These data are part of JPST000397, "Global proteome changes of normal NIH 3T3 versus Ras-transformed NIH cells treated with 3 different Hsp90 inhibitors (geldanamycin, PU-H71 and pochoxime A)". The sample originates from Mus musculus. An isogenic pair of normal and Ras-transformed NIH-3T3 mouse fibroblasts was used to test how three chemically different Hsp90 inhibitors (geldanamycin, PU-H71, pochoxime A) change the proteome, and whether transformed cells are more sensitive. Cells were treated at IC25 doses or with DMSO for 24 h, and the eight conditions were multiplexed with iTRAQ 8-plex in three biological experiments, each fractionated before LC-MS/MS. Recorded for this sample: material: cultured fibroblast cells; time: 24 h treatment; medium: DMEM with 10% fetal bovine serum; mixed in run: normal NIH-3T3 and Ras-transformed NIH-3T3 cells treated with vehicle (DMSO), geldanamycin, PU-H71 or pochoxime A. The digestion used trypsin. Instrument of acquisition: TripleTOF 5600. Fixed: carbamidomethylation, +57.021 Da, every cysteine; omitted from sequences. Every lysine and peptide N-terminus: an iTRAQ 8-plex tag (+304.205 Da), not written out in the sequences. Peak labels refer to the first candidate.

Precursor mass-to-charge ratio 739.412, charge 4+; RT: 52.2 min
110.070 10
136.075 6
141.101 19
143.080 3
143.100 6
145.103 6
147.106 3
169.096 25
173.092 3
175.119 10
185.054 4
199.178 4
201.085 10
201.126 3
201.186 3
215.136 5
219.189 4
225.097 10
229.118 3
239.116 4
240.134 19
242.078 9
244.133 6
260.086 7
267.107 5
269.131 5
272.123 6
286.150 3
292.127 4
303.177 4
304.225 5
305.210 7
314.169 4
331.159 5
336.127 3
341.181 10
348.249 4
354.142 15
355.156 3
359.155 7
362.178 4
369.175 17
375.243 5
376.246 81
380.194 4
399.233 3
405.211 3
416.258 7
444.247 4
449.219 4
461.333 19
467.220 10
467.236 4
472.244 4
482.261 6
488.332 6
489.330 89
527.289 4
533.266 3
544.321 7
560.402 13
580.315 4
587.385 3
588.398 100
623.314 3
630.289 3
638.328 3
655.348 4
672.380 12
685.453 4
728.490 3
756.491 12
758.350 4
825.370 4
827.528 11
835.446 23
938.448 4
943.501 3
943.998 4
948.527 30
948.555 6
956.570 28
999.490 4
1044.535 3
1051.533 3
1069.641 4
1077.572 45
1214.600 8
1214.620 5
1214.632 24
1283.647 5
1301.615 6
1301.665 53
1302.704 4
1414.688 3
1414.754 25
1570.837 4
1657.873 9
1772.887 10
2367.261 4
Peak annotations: 175.119 (y1); 303.177 (y2); 416.258 (y3); 544.321 (y4); 672.380 (y5); 835.446 (y6); 948.527 (y7); 1077.572 (y8); 1214.632 (y9); 1301.665 (y10); 1414.754 (y11); 472.244 (y11+++); 1570.837 (y13); 1657.873 (y14); 1772.887 (y15); 943.501 (y16++); 2367.261 (y21); 376.246 (b1); 489.330 (b2); 588.398 (b3); 685.453 (b4); 756.491 (b5); 827.528 (b6); 956.570 (b7); 1069.641 (b8); 286.150 (y2-NH3); 399.233 (y3-NH3); 527.289 (y4-NH3); 655.348 (y5-NH3); 1283.647 (y10-H2O); 348.249 (a1); 461.333 (a2); 560.402 (a3); 141.101 (int PA-CO); 169.096 (int PA); 173.092 (int AE-CO); 201.085 (int AE); 201.126 (int IS); 225.097 (int SH); 229.118 (int LD); 239.116 (int HE-CO); 240.134 (int PAA); 242.078 (int DSG-H2O); 260.086 (int DSG); 267.107 (int HE); 272.123 (int AAE); 292.127 (int YQ); 314.169 (int AEL); 354.142 (int SHE); 359.155 (int DSGV); 369.175 (int PAAE); 380.194 (int HEL); 405.211 (int LYQ); 482.261 (int PAAEL); 110.070 (immonium H); 136.075 (immonium Y); 943.998 (y16++ isotope)
Plausible peptides:
  ALVPAAELLDSGVISHELYQQLQR (confident)
Formula: C125[13C]7H216N35[15N]O40; Monoisotopic mass: 2953.6180 Da; Intensity explained: 81%; Protein match: Plectin (Plec, Q9QXS1); Protein positions: 3123-3146; Organism: Mus musculus; Measured neutral mass: 2953.619 Da; Order not fixed by the main ion series: G12-V13